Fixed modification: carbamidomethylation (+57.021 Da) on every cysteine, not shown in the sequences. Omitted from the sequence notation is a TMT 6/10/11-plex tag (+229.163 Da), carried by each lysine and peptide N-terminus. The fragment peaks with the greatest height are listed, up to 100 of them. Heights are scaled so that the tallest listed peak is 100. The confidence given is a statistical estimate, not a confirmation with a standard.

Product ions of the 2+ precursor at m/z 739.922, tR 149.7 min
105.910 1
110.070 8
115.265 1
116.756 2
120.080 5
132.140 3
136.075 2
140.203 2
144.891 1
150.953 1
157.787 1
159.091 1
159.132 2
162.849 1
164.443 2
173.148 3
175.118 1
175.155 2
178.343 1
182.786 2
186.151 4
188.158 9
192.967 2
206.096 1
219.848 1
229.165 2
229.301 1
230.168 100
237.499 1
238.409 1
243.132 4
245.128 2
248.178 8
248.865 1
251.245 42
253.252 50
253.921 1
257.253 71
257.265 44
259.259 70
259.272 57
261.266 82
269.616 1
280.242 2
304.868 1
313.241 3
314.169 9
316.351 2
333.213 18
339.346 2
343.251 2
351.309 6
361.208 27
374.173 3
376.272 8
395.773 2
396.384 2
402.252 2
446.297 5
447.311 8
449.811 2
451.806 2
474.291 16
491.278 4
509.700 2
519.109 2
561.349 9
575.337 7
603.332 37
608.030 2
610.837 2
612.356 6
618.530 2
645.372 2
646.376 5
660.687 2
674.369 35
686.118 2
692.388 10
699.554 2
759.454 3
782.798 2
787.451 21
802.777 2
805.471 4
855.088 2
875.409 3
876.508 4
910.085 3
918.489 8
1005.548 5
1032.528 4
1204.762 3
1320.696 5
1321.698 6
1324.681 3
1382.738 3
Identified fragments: 376.272 is y1+ +K; 447.311 is y2+ +A; 561.349 is y3+ +N; 692.388 is y4+ +M; 805.471 is y5+ +L; 876.508 is y6+ +A; 1005.548 is y7+ +E; 361.208 is b1+ +M; 474.291 is b2+ +L; 603.332 is b3+ +E; 674.369 is b4+ +A; 787.451 is b5+ +L; 918.489 is b6+ +M; 1032.528 is b7+ +N; 333.213 is a1+; 446.297 is a2+; 575.337 is a3+; 646.376 is a4+; 759.454 is a5+; 314.169 is internal LEA; 230.168 is tag ion
Candidate sequences:
1. MLEALMNAK (confidence 0.99)
Calculated monoisotopic mass: 1477.8402 Da
Taxon: Mytilus galloprovincialis
Neutral mass: 1477.829 Da

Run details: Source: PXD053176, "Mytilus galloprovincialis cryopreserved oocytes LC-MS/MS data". Taxon: Mytilus galloprovincialis. Recorded for this sample: material: oocytes; multiplexed conditions: seawater control, DMSO 1.5 M, ethylene glycol 1.5 M, each cryoprotectant with flash freezing or monitored slow freezing; fraction: 7. Enzymatic digestion was performed using trypsin. The experiment used LTQ Orbitrap Elite as its mass spectrometer.